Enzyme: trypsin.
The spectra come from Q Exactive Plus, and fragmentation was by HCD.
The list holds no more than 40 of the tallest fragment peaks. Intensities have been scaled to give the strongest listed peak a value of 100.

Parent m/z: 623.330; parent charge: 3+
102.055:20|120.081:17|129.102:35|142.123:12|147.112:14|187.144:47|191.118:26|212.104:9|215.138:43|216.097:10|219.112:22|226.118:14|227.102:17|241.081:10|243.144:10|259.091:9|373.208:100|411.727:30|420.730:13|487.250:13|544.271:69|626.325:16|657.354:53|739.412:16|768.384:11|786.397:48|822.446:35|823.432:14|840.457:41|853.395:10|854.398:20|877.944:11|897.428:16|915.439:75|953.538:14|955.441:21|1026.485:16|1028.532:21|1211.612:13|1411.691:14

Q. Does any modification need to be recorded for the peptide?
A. Modifications to report: none.

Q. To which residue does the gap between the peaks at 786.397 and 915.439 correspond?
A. The gap amounts to 129.042; the matching residue is glutamate (E) at residue mass 129.043.

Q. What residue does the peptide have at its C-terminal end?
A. Lysine (K)

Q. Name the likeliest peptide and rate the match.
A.
* LTNKPNATIEEIGNPEK (high)

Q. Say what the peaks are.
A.
y1: 147.112
y3: 373.208
y4: 487.250
y5: 544.271
y6: 657.354
y7: 786.397
y8: 915.439
y9: 1028.532
y13: 1411.691
y16++: 877.944
b2: 215.138
b7: 739.412
b8: 840.457
b8++: 420.730
b9: 953.538
b11: 1211.612
y1-H2O: 129.102
y7-H2O: 768.384
y8-H2O: 897.428
b8-H2O: 822.446
b8-NH3: 823.432
b8-H2O++: 411.727
a2: 187.144
internal PN: 212.104
internal TN: 216.097
internal PE: 227.102
internal EE-H2O: 241.081
internal NK: 243.144
internal EE: 259.091
Imm-E: 102.055

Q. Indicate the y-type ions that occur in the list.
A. y1, y3, y4, y5, y6, y7, y8, y9, y13 and y16.

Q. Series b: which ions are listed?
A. b2, b7, b8, b9 and b11.